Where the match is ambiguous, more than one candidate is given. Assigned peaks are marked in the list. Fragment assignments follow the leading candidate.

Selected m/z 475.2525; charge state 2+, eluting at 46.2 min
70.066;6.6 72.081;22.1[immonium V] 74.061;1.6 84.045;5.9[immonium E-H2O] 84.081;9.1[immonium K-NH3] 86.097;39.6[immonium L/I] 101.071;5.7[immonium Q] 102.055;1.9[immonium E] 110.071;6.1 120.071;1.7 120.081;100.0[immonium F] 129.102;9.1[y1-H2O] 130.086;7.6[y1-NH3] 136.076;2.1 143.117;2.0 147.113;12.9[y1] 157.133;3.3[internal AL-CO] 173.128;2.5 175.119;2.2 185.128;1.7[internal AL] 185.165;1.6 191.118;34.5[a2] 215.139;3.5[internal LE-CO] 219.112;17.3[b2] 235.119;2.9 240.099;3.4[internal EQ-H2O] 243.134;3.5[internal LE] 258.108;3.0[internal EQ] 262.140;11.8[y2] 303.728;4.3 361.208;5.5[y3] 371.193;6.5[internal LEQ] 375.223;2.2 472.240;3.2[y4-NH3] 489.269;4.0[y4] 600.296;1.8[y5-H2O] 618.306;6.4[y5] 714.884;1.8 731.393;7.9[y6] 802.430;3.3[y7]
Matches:
- FALEQVDK: very strong
Mods: none | Molecular formula: C43H68N10O14 | Error: -1.3 ppm | Intensity explained: 90% | Backbone bonds with an ion: 7 of 7 | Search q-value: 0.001 | Organism: Fructobacillus tropaeoli

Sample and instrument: Sample species: Fructobacillus tropaeoli. Sample conditions: strain: CRL 2034; material: cell-free extract; medium: MRSf; time: 24 h growth; extract: size-exclusion chromatography selenium peak fraction, trypsin digest. The peptides result from digestion with trypsin. Data were collected with HCD fragmentation on Q Exactive HF.